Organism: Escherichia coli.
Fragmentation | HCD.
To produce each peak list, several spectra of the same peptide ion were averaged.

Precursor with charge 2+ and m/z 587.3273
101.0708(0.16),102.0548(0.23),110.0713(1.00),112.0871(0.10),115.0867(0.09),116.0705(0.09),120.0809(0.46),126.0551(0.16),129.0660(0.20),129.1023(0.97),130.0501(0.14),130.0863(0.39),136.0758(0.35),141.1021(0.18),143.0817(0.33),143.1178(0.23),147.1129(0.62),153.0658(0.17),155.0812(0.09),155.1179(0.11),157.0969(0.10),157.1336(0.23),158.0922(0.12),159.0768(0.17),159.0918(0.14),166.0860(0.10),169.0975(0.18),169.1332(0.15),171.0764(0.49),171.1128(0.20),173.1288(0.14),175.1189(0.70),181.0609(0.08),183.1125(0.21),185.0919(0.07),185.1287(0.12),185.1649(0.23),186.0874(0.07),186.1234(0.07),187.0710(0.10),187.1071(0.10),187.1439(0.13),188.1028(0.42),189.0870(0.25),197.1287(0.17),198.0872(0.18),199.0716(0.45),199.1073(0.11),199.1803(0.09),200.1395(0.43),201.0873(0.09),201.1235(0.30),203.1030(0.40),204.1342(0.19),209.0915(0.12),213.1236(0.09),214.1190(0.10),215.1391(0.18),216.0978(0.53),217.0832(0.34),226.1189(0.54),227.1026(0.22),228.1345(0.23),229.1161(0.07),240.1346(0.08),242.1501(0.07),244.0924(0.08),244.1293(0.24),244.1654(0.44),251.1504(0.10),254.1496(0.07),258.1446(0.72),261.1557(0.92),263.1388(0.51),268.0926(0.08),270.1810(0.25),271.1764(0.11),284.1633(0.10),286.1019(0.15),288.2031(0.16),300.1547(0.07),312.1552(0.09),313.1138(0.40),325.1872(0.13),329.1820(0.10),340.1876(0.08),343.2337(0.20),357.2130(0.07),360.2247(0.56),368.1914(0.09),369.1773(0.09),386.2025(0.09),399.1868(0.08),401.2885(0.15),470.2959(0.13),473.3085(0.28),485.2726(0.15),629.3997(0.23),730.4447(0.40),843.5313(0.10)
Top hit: N[Deamidated]TNITGVIVNK - weak, 60%; else NTN[Deamidated]ITGVIVNK - weak, 40%
These differ only in where the modification sits.
Protein: Phosphate acetyltransferase (pta, P0A9M8)
Peak annotations under the best match: 147.1129 is y1, 261.1557 is y2, 360.2247 is y3, 473.3085 is y4, 629.3997 is y6, 730.4447 is y7, 843.5313 is y8, 217.0832 is b2, 129.1023 is y1-H2O, 130.0863 is y1-NH3, 244.1293 is y2-NH3, 357.2130 is y7-NH3^2, 199.0716 is b2-H2O, 313.1138 is b3-H2O, 189.0870 is a2, 240.1346 is internal-TGV-H2O, 258.1446 is internal-TGV, 270.1810 is internal-GVI, 329.1820 is internal-TNI, 386.2025 is internal-NITG